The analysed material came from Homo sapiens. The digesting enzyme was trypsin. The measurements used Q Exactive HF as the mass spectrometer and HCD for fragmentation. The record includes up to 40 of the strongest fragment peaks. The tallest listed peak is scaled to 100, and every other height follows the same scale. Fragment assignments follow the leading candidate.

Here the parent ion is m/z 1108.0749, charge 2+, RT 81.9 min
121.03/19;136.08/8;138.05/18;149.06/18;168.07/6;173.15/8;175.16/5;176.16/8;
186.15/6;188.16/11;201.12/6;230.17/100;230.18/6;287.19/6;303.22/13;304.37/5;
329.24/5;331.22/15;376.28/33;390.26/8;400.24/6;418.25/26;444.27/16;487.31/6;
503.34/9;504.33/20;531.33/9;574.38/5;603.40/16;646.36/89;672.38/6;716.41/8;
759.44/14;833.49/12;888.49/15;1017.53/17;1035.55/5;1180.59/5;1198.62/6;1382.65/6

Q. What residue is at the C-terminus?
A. K, lysine.

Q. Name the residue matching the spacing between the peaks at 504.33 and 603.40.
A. gap=99.07; residue=valine (V); residue mass=99.07

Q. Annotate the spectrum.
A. {"Y immonium": 136.08, "internal SL": 201.12, "intact tag": 230.17, "a1+": 303.22, "b1+": 331.22, "y1+": 376.28, "a2+": 390.26, "b2-H2O+": 400.24, "b2+": 418.25, "y2-NH3+": 487.31, "a3+": 503.34, "y2+": 504.33, "b3+": 531.33, "y3+": 603.40, "b4+": 646.36, "b5+": 759.44, "y5+": 833.49, "b6+": 888.49, "b7+": 1017.53, "y7+": 1035.55, "b8+": 1180.59, "y8+": 1198.62, "b10+": 1382.65}

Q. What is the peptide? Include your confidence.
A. [+229.1629]-TSLDIEEYSDTEVQK[+229.1629]
How sure: 99%

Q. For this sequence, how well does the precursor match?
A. m/z calculated: 1108.0727. Resulting error: +2.0 ppm.

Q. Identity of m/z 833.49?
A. The ion observed at m/z 833.49 is y5+. It represents the last 5 residues (TEVQK), charge 1+.

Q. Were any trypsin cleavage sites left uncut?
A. It has none.

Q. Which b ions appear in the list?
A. b1, b2, b3, b4, b5, b6, b7, b8 and b10.